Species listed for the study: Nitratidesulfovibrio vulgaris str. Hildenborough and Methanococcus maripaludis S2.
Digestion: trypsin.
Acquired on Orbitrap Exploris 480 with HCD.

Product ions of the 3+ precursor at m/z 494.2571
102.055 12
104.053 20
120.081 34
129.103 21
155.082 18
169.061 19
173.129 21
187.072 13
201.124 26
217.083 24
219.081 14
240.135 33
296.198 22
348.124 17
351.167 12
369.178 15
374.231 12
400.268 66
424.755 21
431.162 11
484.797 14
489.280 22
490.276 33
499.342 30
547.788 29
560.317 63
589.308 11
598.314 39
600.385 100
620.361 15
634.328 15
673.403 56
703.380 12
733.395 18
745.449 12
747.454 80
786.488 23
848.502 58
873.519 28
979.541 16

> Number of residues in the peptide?
It has 13 residues.

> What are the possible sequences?
- EGVTDMTFTVPRK (confidence 0.99)

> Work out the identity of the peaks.
400.268 y3
499.342 y4
600.385 y5
747.454 y6
374.231 y6++
848.502 y7
424.755 y7++
979.541 y8
490.276 y8++
547.788 y9++
598.314 y10++
187.072 b2
129.103 y1-H2O
589.308 y10-H2O++
169.061 b2-H2O
369.178 b4-H2O
102.055 a1
217.083 internal TD
348.124 internal TDM
104.053 imm. M
120.081 imm. F
Probable second peptide in the scan: ISIIASGGIR, 2+, precursor 493.81. Ions: b2 201.124, y5 489.280, y6 560.317, y7 673.403, y8 786.488, y9 873.519